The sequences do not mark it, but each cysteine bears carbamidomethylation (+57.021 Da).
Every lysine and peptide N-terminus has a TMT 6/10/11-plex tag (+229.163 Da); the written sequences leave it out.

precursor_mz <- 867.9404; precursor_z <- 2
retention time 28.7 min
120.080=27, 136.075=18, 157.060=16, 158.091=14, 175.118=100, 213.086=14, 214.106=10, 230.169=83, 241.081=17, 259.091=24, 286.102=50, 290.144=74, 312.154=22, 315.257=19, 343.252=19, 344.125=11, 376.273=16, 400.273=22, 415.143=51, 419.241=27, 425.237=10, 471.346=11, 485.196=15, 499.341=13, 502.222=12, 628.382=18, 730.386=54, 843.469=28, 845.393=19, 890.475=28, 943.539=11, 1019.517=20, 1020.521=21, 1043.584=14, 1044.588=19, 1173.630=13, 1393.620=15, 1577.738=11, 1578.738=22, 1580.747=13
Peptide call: LGVEFDEITPDDR
Estimated confidence: highly likely
Modifications: only the fixed ones
Precursor error: -0.7 ppm
Backbone bonds with an ion: 9 of 12
Observed mass: 1733.866 Da
Order not fixed by the main ion series: F5-D6, I8-T9, P10-D11
Interpreted peaks:
y1+ 175.12
y2+ 290.14
y4+ 502.22
y7+ 845.39
b1+ 343.25
b2+ 400.27
b3+ 499.34
b4+ 628.38
b6+ 890.48
b7+ 1019.52
y1-NH3+ 158.09
y4-NH3+ 485.20
a1+ 315.26
a3+ 471.35
int(PD) 213.09
imm F 120.08
tag ion 230.17
b7+ 13C 1020.52

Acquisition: Cleavage enzyme: trypsin. Fragmentation by HCD.